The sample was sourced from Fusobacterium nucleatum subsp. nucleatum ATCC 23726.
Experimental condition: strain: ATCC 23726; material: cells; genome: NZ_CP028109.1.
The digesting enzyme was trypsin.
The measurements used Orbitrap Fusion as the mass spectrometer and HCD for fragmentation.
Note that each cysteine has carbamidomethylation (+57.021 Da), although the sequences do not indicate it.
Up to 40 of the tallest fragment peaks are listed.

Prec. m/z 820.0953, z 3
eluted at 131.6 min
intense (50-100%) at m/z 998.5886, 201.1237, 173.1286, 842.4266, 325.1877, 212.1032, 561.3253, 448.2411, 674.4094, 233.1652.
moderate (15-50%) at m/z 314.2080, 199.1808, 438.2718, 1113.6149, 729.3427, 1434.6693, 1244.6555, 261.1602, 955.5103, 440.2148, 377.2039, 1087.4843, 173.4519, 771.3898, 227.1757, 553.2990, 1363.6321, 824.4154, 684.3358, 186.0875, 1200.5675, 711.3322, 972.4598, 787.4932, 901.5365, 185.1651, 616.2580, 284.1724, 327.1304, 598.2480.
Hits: {"SLLVANAELIAYIDCATNELHK": 0.90}
Elemental formula: C108H176N28O35S
Theoretical neutral mass: 2457.2574 Da
Intensity explained: 23%
Species: Fusobacterium nucleatum
Observed mass: 2457.264 Da
Order taken from the database: S1-L2, V4-I10, C15-L20, H21-K22
Annotation: a2 at 173.1286; b2 at 201.1237; y2 at 284.1724; b3 at 314.2080; y8 at 972.4598; y9 at 1087.4843; y10 at 1200.5675; y11 at 1363.6321; y12 at 1434.6693